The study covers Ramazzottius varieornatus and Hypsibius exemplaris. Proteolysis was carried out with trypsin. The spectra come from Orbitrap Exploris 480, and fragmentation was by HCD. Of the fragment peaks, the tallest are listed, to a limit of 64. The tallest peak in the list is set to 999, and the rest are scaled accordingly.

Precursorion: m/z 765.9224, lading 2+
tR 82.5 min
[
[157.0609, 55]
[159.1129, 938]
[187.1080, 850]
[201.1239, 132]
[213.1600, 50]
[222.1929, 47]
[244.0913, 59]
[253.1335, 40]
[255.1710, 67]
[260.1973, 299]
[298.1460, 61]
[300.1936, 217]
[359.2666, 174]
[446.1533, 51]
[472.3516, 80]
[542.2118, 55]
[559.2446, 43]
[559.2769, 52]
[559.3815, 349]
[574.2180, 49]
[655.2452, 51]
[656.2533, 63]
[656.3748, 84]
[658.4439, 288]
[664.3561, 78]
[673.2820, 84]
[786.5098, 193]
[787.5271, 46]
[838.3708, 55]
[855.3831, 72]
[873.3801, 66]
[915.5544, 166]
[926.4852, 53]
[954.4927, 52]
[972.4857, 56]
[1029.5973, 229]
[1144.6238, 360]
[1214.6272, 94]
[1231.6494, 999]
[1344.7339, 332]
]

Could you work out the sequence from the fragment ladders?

For the precursor at m/z 765.9224 in charge state 2+, the neutral mass is 1529.830 Da.

y-ion ladder, read starting at the C-terminus, from H2O plus a proton (19.018):
y2 260.1973: +241.1795 = a gap that fits K + L/I (order open)
y3 359.2666: +99.0693 = V
y4 472.3516: +113.0850 = L/I
y5 559.3815: +87.0299 = S
y6 658.4439: +99.0624 = V
y7 786.5098: +128.0659 = Q
y8 915.5544: +129.0446 = E
y9 1029.5973: +114.0429 = N
y10 1144.6238: +115.0265 = D
y11 1231.6494: +87.0256 = S
y12 1344.7339: +113.0845 = L/I
Subtracting the last y ion from MH+: 186.10 = a gap that fits S + V (order open)

The b ladder begins at 1.007 (a proton) and is read from the N-terminus:
b2 187.1080: +186.1007 = a gap that fits S + V (order open)
b3 300.1936: +113.0856 = L/I

These steps get as far as (186.1007 Da)LSDNEQVSLV(241.1795 Da), leaving the gaps open. Read L as L or I.

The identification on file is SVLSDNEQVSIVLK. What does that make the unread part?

186.1007 = SV (calculated 186.100)
241.1795 = LK (calculated 241.179)
The whole peptide comes to 1529.830 Da, against 1529.830 measured.

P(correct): 99%
Labelled peaks: 159.11 (a2); 187.11 (b2); 201.12 (internal LS); 213.16 (internal VL); 244.09 (internal NE); 260.20 (y2); 300.19 (b3); 359.27 (y3); 446.15 (internal SDNE); 472.35 (y4); 559.38 (y5); 658.44 (y6); 664.36 (y12-NH3++); 786.51 (y7); 855.38 (b8-H2O); 915.55 (y8); 1029.60 (y9); 1144.62 (y10); 1214.63 (y11-NH3); 1231.65 (y11); 1344.73 (y12)